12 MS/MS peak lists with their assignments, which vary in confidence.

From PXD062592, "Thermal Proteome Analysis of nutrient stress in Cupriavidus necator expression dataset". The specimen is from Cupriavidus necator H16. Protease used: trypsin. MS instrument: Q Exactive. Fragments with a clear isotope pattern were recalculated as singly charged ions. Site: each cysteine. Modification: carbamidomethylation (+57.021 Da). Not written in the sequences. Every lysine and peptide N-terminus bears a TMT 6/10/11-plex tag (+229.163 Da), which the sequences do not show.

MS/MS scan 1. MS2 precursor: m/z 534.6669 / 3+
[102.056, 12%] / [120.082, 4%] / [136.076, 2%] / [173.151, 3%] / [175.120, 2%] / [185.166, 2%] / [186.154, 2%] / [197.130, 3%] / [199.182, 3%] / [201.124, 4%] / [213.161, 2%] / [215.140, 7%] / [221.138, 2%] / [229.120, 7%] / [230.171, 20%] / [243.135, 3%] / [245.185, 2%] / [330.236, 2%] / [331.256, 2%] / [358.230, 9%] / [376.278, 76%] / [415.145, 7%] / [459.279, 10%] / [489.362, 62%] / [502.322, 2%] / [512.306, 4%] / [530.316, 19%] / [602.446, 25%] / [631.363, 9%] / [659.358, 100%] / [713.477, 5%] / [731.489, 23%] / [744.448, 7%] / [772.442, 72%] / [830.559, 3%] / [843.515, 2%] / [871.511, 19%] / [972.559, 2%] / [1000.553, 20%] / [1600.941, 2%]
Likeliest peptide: QTAELVELLK 0.99
Formula: C67[13C]8H130N14[15N]2O21
Source protein: Aconitate hydratase B (acnB, Q0K3Q9)
Order not shown by the fragments: none
Peak annotations:
[102.056, 12%] imm E / [120.082, 4%] none / [136.076, 2%] none / [173.151, 3%] none / [175.120, 2%] none / [185.166, 2%] int. LV-CO / [186.154, 2%] none / [197.130, 3%] none / [199.182, 3%] none / [201.124, 4%] int. VE-CO / [213.161, 2%] int. LV / [215.140, 7%] int. EL-CO / [221.138, 2%] none / [229.120, 7%] int. VE / [230.171, 20%] tag ion / [243.135, 3%] int. EL / [245.185, 2%] y2 2+ / [330.236, 2%] a1 / [331.256, 2%] none / [358.230, 9%] b1 / [376.278, 76%] y1 / [415.145, 7%] none / [459.279, 10%] b2 / [489.362, 62%] y2 / [502.322, 2%] a3 / [512.306, 4%] b3-H2O / [530.316, 19%] b3 / [602.446, 25%] y3 / [631.363, 9%] a4 / [659.358, 100%] b4 / [713.477, 5%] y4-H2O / [731.489, 23%] y4 / [744.448, 7%] a5 / [772.442, 72%] b5 / [830.559, 3%] y5 / [843.515, 2%] a6 / [871.511, 19%] b6 / [972.559, 2%] a7 / [1000.553, 20%] b7 / [1600.941, 2%] none

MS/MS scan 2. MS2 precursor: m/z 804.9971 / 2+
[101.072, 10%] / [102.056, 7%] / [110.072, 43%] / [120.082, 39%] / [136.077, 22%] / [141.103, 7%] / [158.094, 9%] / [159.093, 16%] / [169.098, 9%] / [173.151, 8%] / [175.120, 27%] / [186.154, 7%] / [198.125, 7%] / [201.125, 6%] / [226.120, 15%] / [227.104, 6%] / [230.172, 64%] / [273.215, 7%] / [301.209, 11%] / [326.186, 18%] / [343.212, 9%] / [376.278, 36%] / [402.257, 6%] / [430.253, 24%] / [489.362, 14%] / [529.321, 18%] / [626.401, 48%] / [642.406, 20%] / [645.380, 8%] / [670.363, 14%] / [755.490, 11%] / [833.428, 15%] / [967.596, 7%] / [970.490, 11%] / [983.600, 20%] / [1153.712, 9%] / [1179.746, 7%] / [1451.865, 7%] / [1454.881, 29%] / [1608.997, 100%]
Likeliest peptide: AEVLLLDLGLPAR 0.99
Formula: C71[13C]4H130N17[15N]O20
Source protein: Flp pilus assembly ATPase (cpaE2, Q0K4T7)
Order not shown by the fragments: L6-D7, L8-G9, P11-A12
Peak annotations:
[101.072, 10%] none / [102.056, 7%] imm E / [110.072, 43%] none / [120.082, 39%] none / [136.077, 22%] none / [141.103, 7%] none / [158.094, 9%] y1-NH3 / [159.093, 16%] none / [169.098, 9%] none / [173.151, 8%] none / [175.120, 27%] y1 / [186.154, 7%] none / [198.125, 7%] none / [201.125, 6%] none / [226.120, 15%] none / [227.104, 6%] none / [230.172, 64%] tag ion / [273.215, 7%] a1 / [301.209, 11%] b1 / [326.186, 18%] y3-NH3 / [343.212, 9%] y3 / [376.278, 36%] none / [402.257, 6%] a2 / [430.253, 24%] b2 / [489.362, 14%] none / [529.321, 18%] b3 / [626.401, 48%] y6 / [642.406, 20%] b4 / [645.380, 8%] none / [670.363, 14%] none / [755.490, 11%] b5 / [833.428, 15%] none / [967.596, 7%] y9 / [970.490, 11%] none / [983.600, 20%] b7 / [1153.712, 9%] b9 / [1179.746, 7%] y11 / [1451.865, 7%] none / [1454.881, 29%] none / [1608.997, 100%] precursor

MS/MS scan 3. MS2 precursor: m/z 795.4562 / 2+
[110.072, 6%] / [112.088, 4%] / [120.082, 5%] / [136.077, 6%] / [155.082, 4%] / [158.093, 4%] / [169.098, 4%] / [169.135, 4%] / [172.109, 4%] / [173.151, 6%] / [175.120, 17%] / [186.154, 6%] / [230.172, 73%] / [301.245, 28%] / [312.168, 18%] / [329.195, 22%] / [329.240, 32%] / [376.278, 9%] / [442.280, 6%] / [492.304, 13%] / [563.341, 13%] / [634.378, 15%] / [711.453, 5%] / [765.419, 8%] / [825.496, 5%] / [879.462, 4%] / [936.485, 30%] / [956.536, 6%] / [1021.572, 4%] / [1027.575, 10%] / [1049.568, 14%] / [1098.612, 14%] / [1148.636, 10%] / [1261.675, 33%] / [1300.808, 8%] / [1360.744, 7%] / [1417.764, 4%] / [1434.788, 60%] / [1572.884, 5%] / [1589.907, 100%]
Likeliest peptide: VYAAMNGLVLPGR 0.99
Formula: C69[13C]4H121N18[15N]O18S
Source protein: Malic enzyme (NAD-binding) (maeA, Q0K6Z3)
Order not shown by the fragments: P11-G12
Peak annotations:
[110.072, 6%] none / [112.088, 4%] imm R-NH3 / [120.082, 5%] none / [136.077, 6%] imm Y / [155.082, 4%] int. PG / [158.093, 4%] y1-NH3 / [169.098, 4%] none / [169.135, 4%] none / [172.109, 4%] none / [173.151, 6%] none / [175.120, 17%] y1 / [186.154, 6%] none / [230.172, 73%] tag ion / [301.245, 28%] a1 / [312.168, 18%] y3-NH3 / [329.195, 22%] y3 / [329.240, 32%] b1 / [376.278, 9%] none / [442.280, 6%] y4 / [492.304, 13%] b2 / [563.341, 13%] b3 / [634.378, 15%] b4 / [711.453, 5%] y7 / [765.419, 8%] b5 / [825.496, 5%] y8 / [879.462, 4%] b6 / [936.485, 30%] b7 / [956.536, 6%] y9 / [1021.572, 4%] a8 / [1027.575, 10%] y10 / [1049.568, 14%] b8 / [1098.612, 14%] y11 / [1148.636, 10%] b9 / [1261.675, 33%] y12 / [1300.808, 8%] none / [1360.744, 7%] none / [1417.764, 4%] none / [1434.788, 60%] none / [1572.884, 5%] none / [1589.907, 100%] precursor

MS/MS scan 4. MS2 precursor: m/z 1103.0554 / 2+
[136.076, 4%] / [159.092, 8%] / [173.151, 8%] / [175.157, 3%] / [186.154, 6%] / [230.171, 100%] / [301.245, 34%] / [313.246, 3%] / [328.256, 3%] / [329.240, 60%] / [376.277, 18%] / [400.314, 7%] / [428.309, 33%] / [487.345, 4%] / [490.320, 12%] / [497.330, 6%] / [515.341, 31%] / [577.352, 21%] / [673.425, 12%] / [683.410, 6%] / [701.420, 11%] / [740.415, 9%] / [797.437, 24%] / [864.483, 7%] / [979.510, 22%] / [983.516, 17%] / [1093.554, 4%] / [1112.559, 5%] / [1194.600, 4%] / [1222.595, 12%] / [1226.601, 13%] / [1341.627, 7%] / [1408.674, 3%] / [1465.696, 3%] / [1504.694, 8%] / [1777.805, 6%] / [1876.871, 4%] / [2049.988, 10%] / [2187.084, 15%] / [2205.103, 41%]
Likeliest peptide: VVSWYDNEWGYSNK 0.99
Formula: C97[13C]8H147N21[15N]2O29
Source protein: Glyceraldehyde-3-phosphate dehydrogenase (gapA, Q0K700)
Order not shown by the fragments: none
Peak annotations:
[136.076, 4%] imm Y / [159.092, 8%] imm W / [173.151, 8%] none / [175.157, 3%] none / [186.154, 6%] none / [230.171, 100%] tag ion / [301.245, 34%] a1 / [313.246, 3%] none / [328.256, 3%] none / [329.240, 60%] b1 / [376.277, 18%] y1 / [400.314, 7%] a2 / [428.309, 33%] b2 / [487.345, 4%] a3 / [490.320, 12%] y2 / [497.330, 6%] b3-H2O / [515.341, 31%] b3 / [577.352, 21%] y3 / [673.425, 12%] a4 / [683.410, 6%] b4-H2O / [701.420, 11%] b4 / [740.415, 9%] y4 / [797.437, 24%] y5 / [864.483, 7%] b5 / [979.510, 22%] b6 / [983.516, 17%] y6 / [1093.554, 4%] b7 / [1112.559, 5%] y7 / [1194.600, 4%] a8 / [1222.595, 12%] b8 / [1226.601, 13%] y8 / [1341.627, 7%] y9 / [1408.674, 3%] b9 / [1465.696, 3%] b10 / [1504.694, 8%] y10 / [1777.805, 6%] y12 / [1876.871, 4%] y13 / [2049.988, 10%] none / [2187.084, 15%] none / [2205.103, 41%] precursor

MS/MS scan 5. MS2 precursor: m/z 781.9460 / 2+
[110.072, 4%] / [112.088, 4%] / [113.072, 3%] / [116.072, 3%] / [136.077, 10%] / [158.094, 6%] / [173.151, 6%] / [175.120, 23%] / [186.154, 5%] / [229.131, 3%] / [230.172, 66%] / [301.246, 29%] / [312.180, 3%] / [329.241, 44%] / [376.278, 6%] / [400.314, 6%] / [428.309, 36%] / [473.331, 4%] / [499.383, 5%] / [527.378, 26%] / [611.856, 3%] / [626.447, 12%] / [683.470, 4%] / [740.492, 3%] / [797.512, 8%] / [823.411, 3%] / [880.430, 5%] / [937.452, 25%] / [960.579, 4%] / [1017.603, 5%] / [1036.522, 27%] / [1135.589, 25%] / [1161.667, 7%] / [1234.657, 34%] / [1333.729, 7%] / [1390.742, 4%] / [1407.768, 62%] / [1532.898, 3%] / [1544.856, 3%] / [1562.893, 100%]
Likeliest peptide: VVVVGGGYGGATAAR 0.99
Formula: C66[13C]4H116N19[15N]O20
Source protein: Flavocytochrome C (hcaD, Q0K5T8)
Order not shown by the fragments: G10-A14
Peak annotations:
[110.072, 4%] none / [112.088, 4%] imm R-NH3 / [113.072, 3%] none / [116.072, 3%] none / [136.077, 10%] imm Y / [158.094, 6%] y1-NH3 / [173.151, 6%] none / [175.120, 23%] y1 / [186.154, 5%] none / [229.131, 3%] y2-NH3 / [230.172, 66%] tag ion / [301.246, 29%] a1 / [312.180, 3%] none / [329.241, 44%] b1 / [376.278, 6%] none / [400.314, 6%] a2 / [428.309, 36%] b2 / [473.331, 4%] none / [499.383, 5%] a3 / [527.378, 26%] b3 / [611.856, 3%] none / [626.447, 12%] b4 / [683.470, 4%] b5 / [740.492, 3%] b6 / [797.512, 8%] b7 / [823.411, 3%] y9 / [880.430, 5%] y10 / [937.452, 25%] y11 / [960.579, 4%] b8 / [1017.603, 5%] b9 / [1036.522, 27%] y12 / [1135.589, 25%] y13 / [1161.667, 7%] none / [1234.657, 34%] y14 / [1333.729, 7%] none / [1390.742, 4%] none / [1407.768, 62%] none / [1532.898, 3%] none / [1544.856, 3%] none / [1562.893, 100%] precursor

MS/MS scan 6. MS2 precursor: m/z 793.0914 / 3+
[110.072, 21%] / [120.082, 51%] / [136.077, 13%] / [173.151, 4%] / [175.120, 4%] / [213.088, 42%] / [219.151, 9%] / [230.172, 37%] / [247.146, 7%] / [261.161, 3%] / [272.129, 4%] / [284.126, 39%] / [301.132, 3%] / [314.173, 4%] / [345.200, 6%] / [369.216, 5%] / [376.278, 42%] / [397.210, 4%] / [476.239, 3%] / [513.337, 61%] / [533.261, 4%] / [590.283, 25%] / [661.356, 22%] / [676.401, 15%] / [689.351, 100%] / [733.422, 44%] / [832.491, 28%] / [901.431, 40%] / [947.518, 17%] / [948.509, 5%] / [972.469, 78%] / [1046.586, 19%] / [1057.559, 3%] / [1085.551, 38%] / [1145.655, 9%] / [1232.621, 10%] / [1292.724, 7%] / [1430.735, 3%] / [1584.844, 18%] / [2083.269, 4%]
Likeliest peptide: DMGGVPDAIFVVDVGYHK 0.99
Formula: C103[13C]8H171N23[15N]2O30S
Source protein: Small ribosomal subunit protein uS2 (rpsB, Q0KA16)
Order not shown by the fragments: P6-D7
Peak annotations:
[110.072, 21%] imm H / [120.082, 51%] imm F / [136.077, 13%] imm Y / [173.151, 4%] none / [175.120, 4%] none / [213.088, 42%] int. PD / [219.151, 9%] int. FV-CO / [230.172, 37%] tag ion / [247.146, 7%] int. FV / [261.161, 3%] int. IF / [272.129, 4%] none / [284.126, 39%] int. PDA / [301.132, 3%] int. YH / [314.173, 4%] int. VVD / [345.200, 6%] b1 / [369.216, 5%] none / [376.278, 42%] y1 / [397.210, 4%] int. PDAI / [476.239, 3%] b2 / [513.337, 61%] y2 / [533.261, 4%] b3 / [590.283, 25%] b4 / [661.356, 22%] a5 / [676.401, 15%] y3 / [689.351, 100%] b5 / [733.422, 44%] y4 / [832.491, 28%] y5 / [901.431, 40%] b7 / [947.518, 17%] y6 / [948.509, 5%] none / [972.469, 78%] b8 / [1046.586, 19%] y7 / [1057.559, 3%] a9 / [1085.551, 38%] b9 / [1145.655, 9%] y8 / [1232.621, 10%] b10 / [1292.724, 7%] y9 / [1430.735, 3%] none / [1584.844, 18%] none / [2083.269, 4%] none

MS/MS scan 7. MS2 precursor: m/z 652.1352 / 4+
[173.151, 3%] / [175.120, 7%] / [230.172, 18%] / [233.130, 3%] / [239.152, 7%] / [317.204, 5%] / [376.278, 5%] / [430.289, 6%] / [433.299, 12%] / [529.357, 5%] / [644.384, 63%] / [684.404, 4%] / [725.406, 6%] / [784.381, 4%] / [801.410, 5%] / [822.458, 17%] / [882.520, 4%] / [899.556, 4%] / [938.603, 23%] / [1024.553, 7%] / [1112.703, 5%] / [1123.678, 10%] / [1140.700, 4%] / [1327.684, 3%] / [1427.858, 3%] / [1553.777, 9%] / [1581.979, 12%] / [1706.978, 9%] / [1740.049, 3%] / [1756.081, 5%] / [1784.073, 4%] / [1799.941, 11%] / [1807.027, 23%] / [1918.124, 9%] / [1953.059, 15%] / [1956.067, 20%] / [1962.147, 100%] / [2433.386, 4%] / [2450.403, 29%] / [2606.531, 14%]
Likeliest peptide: none found

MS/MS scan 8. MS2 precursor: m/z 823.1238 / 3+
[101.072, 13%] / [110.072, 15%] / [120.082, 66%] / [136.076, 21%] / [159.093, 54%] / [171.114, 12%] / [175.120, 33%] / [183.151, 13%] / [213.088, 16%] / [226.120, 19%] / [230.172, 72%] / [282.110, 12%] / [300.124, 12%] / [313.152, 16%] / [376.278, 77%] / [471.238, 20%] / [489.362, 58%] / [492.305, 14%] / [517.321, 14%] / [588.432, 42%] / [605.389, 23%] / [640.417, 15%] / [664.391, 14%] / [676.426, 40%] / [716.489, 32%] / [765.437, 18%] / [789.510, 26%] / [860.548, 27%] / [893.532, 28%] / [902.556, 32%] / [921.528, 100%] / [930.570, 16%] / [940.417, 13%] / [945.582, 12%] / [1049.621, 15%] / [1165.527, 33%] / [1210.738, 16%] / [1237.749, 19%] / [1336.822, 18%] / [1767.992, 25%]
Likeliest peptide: unidentified

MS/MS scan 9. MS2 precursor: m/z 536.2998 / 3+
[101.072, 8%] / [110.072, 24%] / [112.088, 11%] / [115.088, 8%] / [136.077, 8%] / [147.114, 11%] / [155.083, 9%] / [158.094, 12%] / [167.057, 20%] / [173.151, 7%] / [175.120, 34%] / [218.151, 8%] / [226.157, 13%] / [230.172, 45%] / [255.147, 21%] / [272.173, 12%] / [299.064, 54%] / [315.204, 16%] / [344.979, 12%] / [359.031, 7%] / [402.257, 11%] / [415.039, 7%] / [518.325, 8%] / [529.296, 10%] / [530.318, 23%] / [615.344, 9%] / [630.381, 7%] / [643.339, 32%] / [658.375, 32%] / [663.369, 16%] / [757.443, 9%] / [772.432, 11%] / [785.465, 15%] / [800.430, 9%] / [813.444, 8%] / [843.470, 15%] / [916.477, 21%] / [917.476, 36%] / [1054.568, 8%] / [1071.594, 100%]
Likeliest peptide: unknown

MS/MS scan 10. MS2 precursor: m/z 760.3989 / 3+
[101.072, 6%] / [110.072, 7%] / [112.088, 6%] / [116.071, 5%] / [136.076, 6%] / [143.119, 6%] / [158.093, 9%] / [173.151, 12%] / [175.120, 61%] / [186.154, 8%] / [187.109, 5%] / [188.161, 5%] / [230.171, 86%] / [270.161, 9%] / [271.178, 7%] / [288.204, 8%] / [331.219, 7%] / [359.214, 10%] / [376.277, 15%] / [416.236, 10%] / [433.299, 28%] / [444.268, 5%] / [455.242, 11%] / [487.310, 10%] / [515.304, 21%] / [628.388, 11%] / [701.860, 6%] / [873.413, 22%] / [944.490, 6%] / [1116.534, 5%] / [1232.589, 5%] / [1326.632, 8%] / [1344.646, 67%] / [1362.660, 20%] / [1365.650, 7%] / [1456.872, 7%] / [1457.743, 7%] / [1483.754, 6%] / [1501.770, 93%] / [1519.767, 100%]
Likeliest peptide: no peptide assigned

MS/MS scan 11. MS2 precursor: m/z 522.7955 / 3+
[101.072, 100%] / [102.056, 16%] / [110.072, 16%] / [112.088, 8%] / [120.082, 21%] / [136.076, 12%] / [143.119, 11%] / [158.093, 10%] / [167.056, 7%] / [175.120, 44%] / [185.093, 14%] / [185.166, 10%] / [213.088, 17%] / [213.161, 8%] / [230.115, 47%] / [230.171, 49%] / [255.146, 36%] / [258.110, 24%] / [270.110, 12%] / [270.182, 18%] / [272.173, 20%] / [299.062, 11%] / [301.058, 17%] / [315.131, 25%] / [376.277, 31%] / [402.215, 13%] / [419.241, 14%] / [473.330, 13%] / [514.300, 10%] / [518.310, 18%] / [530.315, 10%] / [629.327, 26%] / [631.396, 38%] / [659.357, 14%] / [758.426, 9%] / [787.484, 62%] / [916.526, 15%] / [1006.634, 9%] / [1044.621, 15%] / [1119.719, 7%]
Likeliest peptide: no confident match

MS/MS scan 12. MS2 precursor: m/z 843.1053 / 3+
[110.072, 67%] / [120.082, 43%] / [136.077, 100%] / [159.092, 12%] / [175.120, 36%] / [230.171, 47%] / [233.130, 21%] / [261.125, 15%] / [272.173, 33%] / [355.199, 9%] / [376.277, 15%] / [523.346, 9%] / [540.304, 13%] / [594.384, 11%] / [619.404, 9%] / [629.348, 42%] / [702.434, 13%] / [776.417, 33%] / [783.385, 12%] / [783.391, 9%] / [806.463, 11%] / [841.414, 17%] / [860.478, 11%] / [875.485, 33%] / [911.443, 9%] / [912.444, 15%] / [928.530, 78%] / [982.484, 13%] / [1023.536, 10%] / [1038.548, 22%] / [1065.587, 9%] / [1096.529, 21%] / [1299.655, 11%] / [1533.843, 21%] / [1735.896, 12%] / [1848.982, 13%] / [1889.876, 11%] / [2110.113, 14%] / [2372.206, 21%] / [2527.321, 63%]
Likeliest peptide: unidentified